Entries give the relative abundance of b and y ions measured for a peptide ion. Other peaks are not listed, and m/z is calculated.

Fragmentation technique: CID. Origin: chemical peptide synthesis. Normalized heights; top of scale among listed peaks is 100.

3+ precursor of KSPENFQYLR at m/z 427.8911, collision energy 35
175.119:7 [y1]
216.134:5 [b2]
221.618:1 [b4 2+]
226.137:7 [y3 2+]
278.640:5 [b5 2+]
288.203:18 [y2]
290.166:12 [y4 2+]
352.174:30 [b6 2+]
363.700:23 [y5 2+]
416.203:100 [b7 2+]
420.722:7 [y6 2+]
442.230:7 [b4]
451.266:100 [y3]
497.735:11 [b8 2+]
533.769:9 [y8 2+]
554.277:3 [b9 2+]
556.273:28 [b5]
577.285:3 [y9 2+]
579.325:44 [y4]
703.341:13 [b6]
726.393:4 [y5]
831.400:3 [b7]

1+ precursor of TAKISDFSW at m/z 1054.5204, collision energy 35
301.187:2 [b3]
414.271:40 [b4]
439.198:1 [y3]
501.303:16 [b5]
554.225:2 [y4]
616.330:57 [b6]
641.257:2 [y5]
754.341:15 [y6]
763.398:100 [b7]
850.430:93 [b8]
882.436:65 [y7]
953.473:3 [y8]

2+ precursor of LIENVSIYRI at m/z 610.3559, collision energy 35
227.175:14 [b2]
288.203:11 [y2]
356.218:5 [b3]
451.266:38 [y3]
470.261:5 [b4]
497.272:8 [y8 2+]
544.809:85 [b9 2+]
553.814:6 [y9 2+]
564.350:16 [y4]
569.329:41 [b5]
651.382:100 [y5]
656.361:5 [b6]
750.451:11 [y6]
769.445:7 [b7]
864.494:18 [y7]
932.509:4 [b8]
993.536:46 [y8]
1088.610:2 [b9]

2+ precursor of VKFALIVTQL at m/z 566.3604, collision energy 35
228.171:4 [b2]
260.160:12 [y2]
361.208:32 [y3]
375.239:5 [b3]
436.784:3 [b8 2+]
446.276:7 [b4]
460.277:61 [y4]
500.813:10 [b9 2+]
516.826:4 [y9 2+]
559.360:16 [b5]
573.361:7 [y5]
672.444:100 [b6]
686.445:11 [y6]
757.482:3 [y7]
771.513:53 [b7]
872.560:13 [b8]
904.550:12 [y8]
1000.619:5 [b9]

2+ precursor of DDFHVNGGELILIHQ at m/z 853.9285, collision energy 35
284.135:20 [y2]
397.219:8 [y3]
486.196:2 [b9 2+]
510.303:31 [y4]
515.188:33 [b4]
542.738:2 [b10 2+]
596.838:3 [y11 2+]
599.280:9 [b11 2+]
614.257:36 [b5]
623.388:8 [y5]
655.822:12 [b12 2+]
665.367:32 [y12 2+]
712.364:4 [b13 2+]
728.300:15 [b6]
736.472:11 [y6]
738.902:100 [y13 2+]
780.894:94 [b14 2+]
785.321:7 [b7]
796.415:22 [y14 2+]
842.343:2 [b8]
865.514:2 [y7]
922.536:8 [y8]
971.385:14 [b9]
979.557:17 [y9]
1084.469:16 [b10]
1093.600:59 [y10]
1192.668:27 [y11]
1197.553:46 [b11]
1310.638:24 [b12]
1329.727:2 [y12]
1423.722:53 [b13]
1560.781:3 [b14]

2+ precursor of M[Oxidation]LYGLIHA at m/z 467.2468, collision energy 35
227.114:11 [y2]
261.127:33 [b2]
337.187:3 [y6 2+]
340.198:18 [y3]
393.729:1 [y7 2+]
422.723:28 [b7 2+]
424.190:39 [b3]
453.282:10 [y4]
481.212:1 [b4]
510.303:59 [y5]
594.296:7 [b5]
673.367:100 [y6]
707.380:6 [b6]
786.451:5 [y7]

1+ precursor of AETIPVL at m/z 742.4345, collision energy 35
302.135:4 [b3]
328.223:100 [y3]
415.219:11 [b4]
441.307:2 [y4]
512.271:3 [b5]
542.355:4 [y5]
611.340:24 [b6]
671.397:1 [y6]

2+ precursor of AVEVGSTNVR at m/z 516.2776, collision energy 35
171.113:16 [b2]
175.119:6 [y1]
274.187:6 [y2]
300.155:35 [b3]
317.169:1 [y6 2+]
366.704:2 [y7 2+]
388.230:10 [y3]
399.224:41 [b4]
431.225:44 [y8 2+]
456.245:16 [b5]
480.759:5 [y9 2+]
489.278:15 [y4]
543.277:5 [b6]
576.310:22 [y5]
633.331:100 [y6]
644.325:4 [b7]
732.400:45 [y7]
758.368:4 [b8]
857.436:5 [b9]
861.442:26 [y8]

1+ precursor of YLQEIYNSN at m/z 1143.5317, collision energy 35
405.213:4 [b3]
497.199:6 [y4]
534.256:22 [b4]
610.283:12 [y5]
647.340:64 [b5]
739.326:9 [y6]
810.403:72 [b6]
867.384:18 [y7]
924.446:51 [b7]
1011.478:100 [b8]

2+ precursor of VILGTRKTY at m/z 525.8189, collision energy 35
182.081:6 [y1]
213.160:23 [b2]
283.129:7 [y2]
284.166:2 [y4 2+]
326.244:3 [b3]
334.690:1 [y5 2+]
363.201:5 [y6 2+]
411.224:6 [y3]
419.743:100 [y7 2+]
435.282:28 [b8 2+]
476.285:26 [y8 2+]
567.325:3 [y4]
640.414:3 [b6]
668.373:6 [y5]
725.394:46 [y6]
768.509:17 [b7]
838.478:71 [y7]
869.557:5 [b8]
951.562:1 [y8]